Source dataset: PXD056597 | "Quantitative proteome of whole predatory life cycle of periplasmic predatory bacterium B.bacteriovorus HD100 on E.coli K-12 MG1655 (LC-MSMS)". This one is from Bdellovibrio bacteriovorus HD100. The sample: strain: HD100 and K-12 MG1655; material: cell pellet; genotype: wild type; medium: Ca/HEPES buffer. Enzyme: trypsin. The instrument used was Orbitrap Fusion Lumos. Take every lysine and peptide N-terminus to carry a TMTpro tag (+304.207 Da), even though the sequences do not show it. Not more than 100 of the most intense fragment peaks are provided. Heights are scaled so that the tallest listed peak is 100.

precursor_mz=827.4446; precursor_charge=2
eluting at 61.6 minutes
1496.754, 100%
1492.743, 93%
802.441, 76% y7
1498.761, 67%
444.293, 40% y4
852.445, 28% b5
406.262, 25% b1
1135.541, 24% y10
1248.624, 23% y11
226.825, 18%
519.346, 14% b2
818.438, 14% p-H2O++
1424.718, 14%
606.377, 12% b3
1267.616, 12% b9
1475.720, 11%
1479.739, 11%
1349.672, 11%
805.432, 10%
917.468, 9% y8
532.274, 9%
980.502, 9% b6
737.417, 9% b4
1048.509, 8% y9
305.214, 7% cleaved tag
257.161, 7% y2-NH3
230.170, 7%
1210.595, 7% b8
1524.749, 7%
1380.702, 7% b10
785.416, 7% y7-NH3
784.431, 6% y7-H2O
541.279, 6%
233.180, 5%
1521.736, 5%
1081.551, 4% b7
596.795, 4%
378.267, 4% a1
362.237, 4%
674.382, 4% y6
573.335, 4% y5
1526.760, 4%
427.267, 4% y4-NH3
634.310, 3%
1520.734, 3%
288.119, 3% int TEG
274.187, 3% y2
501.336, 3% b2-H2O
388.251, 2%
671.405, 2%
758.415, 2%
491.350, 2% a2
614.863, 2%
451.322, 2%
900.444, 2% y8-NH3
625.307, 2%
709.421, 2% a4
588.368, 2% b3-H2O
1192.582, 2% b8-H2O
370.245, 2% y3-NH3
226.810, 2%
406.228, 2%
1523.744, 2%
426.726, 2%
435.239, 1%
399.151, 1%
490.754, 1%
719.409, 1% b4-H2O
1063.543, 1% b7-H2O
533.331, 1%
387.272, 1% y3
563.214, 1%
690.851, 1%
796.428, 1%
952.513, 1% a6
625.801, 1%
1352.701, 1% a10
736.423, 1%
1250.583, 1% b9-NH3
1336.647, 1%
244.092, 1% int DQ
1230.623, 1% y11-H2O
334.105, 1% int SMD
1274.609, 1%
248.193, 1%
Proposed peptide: TISMDQTEGLVR
Match confidence: 99%
Modifications: only the fixed ones
Chemical formula: C63[13C]7H121N17[15N]2O24S
Mass error: +1.1 ppm
Matched intensity: 48%
Bond coverage: 10 of 11